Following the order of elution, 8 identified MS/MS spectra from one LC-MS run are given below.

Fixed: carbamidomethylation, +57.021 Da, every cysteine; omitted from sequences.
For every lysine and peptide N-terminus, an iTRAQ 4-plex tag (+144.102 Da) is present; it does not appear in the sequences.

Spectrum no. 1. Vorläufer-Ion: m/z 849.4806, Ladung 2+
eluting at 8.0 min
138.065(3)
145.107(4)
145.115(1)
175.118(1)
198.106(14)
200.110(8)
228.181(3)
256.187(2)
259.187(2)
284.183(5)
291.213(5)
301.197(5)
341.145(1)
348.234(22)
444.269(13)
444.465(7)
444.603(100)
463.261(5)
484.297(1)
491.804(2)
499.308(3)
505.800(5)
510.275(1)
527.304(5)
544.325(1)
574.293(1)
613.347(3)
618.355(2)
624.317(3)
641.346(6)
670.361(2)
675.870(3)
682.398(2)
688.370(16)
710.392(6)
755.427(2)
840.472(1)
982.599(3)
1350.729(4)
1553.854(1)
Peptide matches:
#1 RPENPKPQDGK, near certain
Matched peaks: y1 at 291.213; y2 at 348.234; y3 at 463.261; y5 at 688.370; b3 at 527.304; b4 at 641.346; b6^2 at 505.800; b8^2 at 618.355; b9 at 1350.729; b9^2 at 675.870; y4-NH3 at 574.293; y5-H2O at 670.361; b3-NH3 at 510.275; b4-NH3 at 624.317; a3 at 499.308; a4 at 613.347; precursor-H2O^2 at 840.472; internal PEN at 341.145; internal NPK at 484.297; internal PENPK at 710.392; intact tag at 145.107

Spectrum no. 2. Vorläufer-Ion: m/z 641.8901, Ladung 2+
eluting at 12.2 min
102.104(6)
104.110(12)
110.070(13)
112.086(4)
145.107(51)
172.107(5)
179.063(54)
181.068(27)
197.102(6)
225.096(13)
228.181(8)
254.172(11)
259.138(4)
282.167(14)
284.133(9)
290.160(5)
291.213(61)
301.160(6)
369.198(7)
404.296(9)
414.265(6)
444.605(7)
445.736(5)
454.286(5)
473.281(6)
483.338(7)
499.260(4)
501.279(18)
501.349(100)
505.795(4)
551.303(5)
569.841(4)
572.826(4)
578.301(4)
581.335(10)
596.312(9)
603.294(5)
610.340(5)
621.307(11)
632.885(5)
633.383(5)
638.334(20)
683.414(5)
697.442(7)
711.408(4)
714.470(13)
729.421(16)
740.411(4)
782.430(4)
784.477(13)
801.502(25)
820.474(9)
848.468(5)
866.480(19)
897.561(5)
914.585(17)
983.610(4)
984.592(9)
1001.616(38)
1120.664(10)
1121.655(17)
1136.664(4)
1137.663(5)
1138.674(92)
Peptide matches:
#1 HSLSGRPLK, near certain
Matched peaks: y1 at 291.213; y2 at 404.296; y3 at 501.349; y5 at 714.470; y6 at 801.502; y7 at 914.585; y8 at 1001.616; b1 at 282.167; b2 at 369.198; b6 at 782.430; y3-H2O at 483.338; y5-NH3 at 697.442; y6-NH3 at 784.477; y7-NH3 at 897.561; y8-H2O at 983.610; y8-NH3 at 984.592; b4-H2O at 551.303; a1 at 254.172; a3 at 454.286; precursor-H2O^2 at 632.885; precursor-NH3^2 at 633.383; internal SGR at 301.160; H immonium at 110.070; R-NH3 immonium at 112.086; intact tag at 145.107

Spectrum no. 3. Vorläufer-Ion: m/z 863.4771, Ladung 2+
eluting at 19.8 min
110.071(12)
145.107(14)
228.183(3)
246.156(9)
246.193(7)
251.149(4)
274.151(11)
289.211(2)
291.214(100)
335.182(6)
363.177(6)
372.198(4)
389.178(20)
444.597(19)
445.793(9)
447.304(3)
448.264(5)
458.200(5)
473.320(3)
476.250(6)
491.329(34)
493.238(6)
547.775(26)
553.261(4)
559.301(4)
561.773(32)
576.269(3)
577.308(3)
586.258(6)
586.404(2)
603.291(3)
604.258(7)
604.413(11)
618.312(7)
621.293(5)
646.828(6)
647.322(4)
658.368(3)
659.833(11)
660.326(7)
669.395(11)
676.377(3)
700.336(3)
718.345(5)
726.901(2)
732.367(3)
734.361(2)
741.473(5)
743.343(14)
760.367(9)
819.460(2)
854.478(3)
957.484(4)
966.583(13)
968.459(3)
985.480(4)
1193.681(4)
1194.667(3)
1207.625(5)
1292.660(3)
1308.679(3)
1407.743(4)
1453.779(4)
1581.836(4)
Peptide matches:
#1 EDSQRPGAHLTVK, near certain
Matched peaks: y1 at 291.214; y3 at 491.329; y4 at 604.413; y5 at 741.473; y8 at 966.583; y11^2 at 669.395; y12^2 at 726.901; b1 at 274.151; b2 at 389.178; b5 at 760.367; b8 at 985.480; b8^2 at 493.238; b9^2 at 561.773; b10^2 at 618.312; y3-H2O at 473.320; y4-H2O at 586.404; b3-H2O at 458.200; b4-H2O at 586.258; b5-NH3 at 743.343; b8-NH3 at 968.459; b9-NH3^2 at 553.261; b11-H2O^2 at 659.833; b11-NH3^2 at 660.326; a1 at 246.156; a5 at 732.367; a8 at 957.484; precursor-H2O^2 at 854.478; internal HL at 251.149; internal PGAH at 363.177; internal SQR at 372.198; internal PGAHLT at 577.308; H immonium at 110.071; intact tag at 145.107

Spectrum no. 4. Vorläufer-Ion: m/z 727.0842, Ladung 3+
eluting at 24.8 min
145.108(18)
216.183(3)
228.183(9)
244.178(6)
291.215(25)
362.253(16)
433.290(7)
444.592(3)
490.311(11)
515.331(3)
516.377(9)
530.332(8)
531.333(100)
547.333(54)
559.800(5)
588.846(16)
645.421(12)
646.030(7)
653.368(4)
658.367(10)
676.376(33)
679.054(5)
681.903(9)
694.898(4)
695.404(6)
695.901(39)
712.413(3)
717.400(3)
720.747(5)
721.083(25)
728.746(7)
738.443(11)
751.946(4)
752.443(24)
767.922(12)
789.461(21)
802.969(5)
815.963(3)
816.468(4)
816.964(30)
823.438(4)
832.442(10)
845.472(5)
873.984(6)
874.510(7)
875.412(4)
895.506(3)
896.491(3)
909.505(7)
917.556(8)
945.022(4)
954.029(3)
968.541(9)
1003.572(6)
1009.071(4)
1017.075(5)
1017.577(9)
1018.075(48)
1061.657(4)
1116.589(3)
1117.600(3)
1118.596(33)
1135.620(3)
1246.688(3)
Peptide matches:
#1 VKETQEDKLEGGAAK, near certain
Matched peaks: y1 at 291.215; y2 at 362.253; y3 at 433.290; y4 at 490.311; y5 at 547.333; y6 at 676.376; y7 at 789.461; y8 at 1061.657; y8^2 at 531.333; y9^2 at 588.846; y10^2 at 653.368; y11^2 at 717.400; y12^2 at 767.922; y13^2 at 832.442; y14^2 at 968.541; y14^3 at 646.030; b1 at 244.178; b2 at 516.377; b3 at 645.421; b6 at 1003.572; b7 at 1118.596; b7^2 at 559.800; b8^2 at 695.901; b9^2 at 752.443; b10^2 at 816.964; b11^2 at 845.472; b12^2 at 873.984; b13^2 at 909.505; b14^2 at 945.022; y6-H2O at 658.367; y13-H2O^2 at 823.438; a1 at 216.183; precursor-H2O^3 at 721.083; internal KLE at 515.331; intact tag at 145.108

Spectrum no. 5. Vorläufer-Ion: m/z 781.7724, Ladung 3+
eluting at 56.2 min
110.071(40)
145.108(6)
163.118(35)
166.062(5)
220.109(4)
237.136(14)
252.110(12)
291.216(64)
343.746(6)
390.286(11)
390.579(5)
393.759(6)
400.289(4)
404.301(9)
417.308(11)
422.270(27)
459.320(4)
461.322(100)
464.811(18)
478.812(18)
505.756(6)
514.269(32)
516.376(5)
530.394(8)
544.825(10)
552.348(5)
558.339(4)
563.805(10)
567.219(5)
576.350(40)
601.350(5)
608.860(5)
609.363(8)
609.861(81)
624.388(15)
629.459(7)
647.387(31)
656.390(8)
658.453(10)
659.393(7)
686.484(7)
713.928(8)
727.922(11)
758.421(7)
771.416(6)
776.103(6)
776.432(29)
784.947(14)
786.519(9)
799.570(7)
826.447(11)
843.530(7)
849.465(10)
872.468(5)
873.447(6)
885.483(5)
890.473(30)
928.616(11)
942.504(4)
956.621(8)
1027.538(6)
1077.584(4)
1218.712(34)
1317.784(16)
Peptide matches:
#1 KIQQGLFDVHNEANGIK, near certain
Matched peaks: y1 at 291.216; y2 at 404.301; y3 at 461.322; b1 at 417.308; b2 at 530.394; b3 at 658.453; b4^2 at 393.759; b5 at 843.530; b5^2 at 422.270; b6 at 956.621; b6^2 at 478.812; b7^2 at 552.348; b8 at 1218.712; b8^2 at 609.861; b9 at 1317.784; b9^2 at 659.393; b10^2 at 727.922; b11^2 at 784.947; b12^2 at 849.465; y4-NH3 at 558.339; y6-NH3 at 758.421; y7-NH3 at 872.468; b8-NH3^2 at 601.350; b11-NH3^2 at 776.432; a6 at 928.616; precursor-NH3^3 at 776.103; internal VH at 237.136; internal HN at 252.110; H immonium at 110.071; intact tag at 145.108

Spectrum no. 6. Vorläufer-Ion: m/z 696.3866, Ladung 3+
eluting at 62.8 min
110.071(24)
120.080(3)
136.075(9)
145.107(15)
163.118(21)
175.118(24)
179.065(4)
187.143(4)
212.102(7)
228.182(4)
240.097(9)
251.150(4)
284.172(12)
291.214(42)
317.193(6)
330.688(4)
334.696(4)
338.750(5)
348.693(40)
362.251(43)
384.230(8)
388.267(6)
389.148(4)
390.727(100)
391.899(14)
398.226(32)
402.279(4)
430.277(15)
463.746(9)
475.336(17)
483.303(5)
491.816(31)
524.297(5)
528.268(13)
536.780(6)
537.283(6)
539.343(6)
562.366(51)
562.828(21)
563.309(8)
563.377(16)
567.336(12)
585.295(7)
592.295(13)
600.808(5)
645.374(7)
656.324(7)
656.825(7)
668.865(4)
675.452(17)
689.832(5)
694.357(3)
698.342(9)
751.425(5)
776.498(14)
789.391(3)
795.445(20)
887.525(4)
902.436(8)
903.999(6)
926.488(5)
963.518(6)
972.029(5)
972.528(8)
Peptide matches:
#1 TAIHEVMEQQTISIAK, near certain
Matched peaks: y1 at 291.214; y2 at 362.251; y3 at 475.336; y4 at 562.366; y5 at 675.452; y6 at 776.498; b2 at 317.193; b3 at 430.277; b4 at 567.336; b4^2 at 284.172; b5^2 at 348.693; b6 at 795.445; b6^2 at 398.226; b7 at 926.488; b7^2 at 463.746; b8^2 at 528.268; b9^2 at 592.295; b10^2 at 656.324; y7-NH3 at 887.525; b11-NH3^2 at 698.342; a3 at 402.279; a4 at 539.343; internal IH at 251.150; internal MEQ at 389.148; H immonium at 110.071; intact tag at 145.107; y4 M+1 at 563.377; b10^2 M+1 at 656.825

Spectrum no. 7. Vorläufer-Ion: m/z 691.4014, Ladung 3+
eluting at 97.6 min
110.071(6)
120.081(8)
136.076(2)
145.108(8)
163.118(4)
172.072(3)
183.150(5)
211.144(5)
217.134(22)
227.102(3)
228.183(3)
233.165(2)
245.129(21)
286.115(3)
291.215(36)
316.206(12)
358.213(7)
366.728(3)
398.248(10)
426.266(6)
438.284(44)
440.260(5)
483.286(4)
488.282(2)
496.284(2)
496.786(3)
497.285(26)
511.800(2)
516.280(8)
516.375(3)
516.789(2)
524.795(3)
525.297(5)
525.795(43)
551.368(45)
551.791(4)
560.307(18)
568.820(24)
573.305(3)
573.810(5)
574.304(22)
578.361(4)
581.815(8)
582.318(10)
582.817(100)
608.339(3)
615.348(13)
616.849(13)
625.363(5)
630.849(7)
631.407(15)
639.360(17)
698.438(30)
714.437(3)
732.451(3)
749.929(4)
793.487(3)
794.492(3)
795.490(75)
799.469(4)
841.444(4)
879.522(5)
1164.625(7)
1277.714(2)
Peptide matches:
#1 VKDTFNGNLPFLFK, near certain
Matched peaks: y1 at 291.215; y2 at 438.284; y3 at 551.368; y4 at 698.438; y5 at 795.490; y5^2 at 398.248; b2 at 516.375; b3 at 631.407; b3^2 at 316.206; b4 at 732.451; b4^2 at 366.728; b5 at 879.522; b5^2 at 440.260; b6^2 at 497.285; b7^2 at 525.795; b8 at 1164.625; b8^2 at 582.817; b9 at 1277.714; b9^2 at 639.360; b4-H2O at 714.437; b4-NH3^2 at 358.213; b6-H2O^2 at 488.282; b7-H2O^2 at 516.789; b8-H2O^2 at 573.810; b8-NH3^2 at 574.304; b9-NH3^2 at 630.849; internal NG at 172.072; internal LP-CO at 183.150; internal LP at 211.144; internal PF-CO at 217.134; internal PF at 245.129; internal NGN at 286.115; F immonium at 120.081; intact tag at 145.108

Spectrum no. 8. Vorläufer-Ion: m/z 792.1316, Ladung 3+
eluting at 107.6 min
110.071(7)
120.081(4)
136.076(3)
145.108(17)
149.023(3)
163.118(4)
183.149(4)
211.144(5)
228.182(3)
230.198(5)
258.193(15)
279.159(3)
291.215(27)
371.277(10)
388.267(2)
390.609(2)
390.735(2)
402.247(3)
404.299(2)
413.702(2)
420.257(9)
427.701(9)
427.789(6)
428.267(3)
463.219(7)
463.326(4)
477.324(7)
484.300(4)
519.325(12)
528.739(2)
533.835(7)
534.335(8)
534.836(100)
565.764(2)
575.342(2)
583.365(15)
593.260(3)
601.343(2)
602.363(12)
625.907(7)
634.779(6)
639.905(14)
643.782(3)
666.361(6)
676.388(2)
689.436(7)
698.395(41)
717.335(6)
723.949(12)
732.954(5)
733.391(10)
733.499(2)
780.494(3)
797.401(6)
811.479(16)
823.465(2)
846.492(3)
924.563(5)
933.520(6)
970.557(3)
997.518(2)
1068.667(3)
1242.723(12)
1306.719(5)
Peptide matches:
#1 ILPNKVDPLVSLMM[+15.9949]VEK, very likely
#2 ILPNKVDPLVSLM[+15.9949]MVEK, long shot
These differ only in where the modification sits.
Matched peaks under the best match: y1 at 291.215; y2 at 420.257; y3 at 519.325; y4 at 666.361; y5 at 797.401; y7 at 997.518; y10 at 1306.719; b1 at 258.193; b2 at 371.277; b5^2 at 427.789; b6^2 at 477.324; b7 at 1068.667; b7^2 at 534.836; b8^2 at 583.365; b9^2 at 639.905; b10^2 at 689.436; b11^2 at 732.954; y2-H2O at 402.247; y4-CH4SO at 602.363; y6-CH4SO at 846.492; y7-CH4SO at 933.520; y10-CH4SO at 1242.723; b11-H2O^2 at 723.949; b12-H2O^2 at 780.494; a1 at 230.198; internal LP-CO at 183.149; internal LP at 211.144; internal PNK at 484.300; internal NKVD at 601.343; internal PNKVD at 698.395; intact tag at 145.108

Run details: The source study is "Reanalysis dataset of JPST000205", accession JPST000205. The material is from Homo sapiens. Experimental condition: strain: HCT116; material: cells; health: colorectal cancer; itraq mix: metastatic clone (116, 117) vs non-metastatic parent clone (114, 115). For digestion, trypsin was used. Run on LTQ Orbitrap Velos.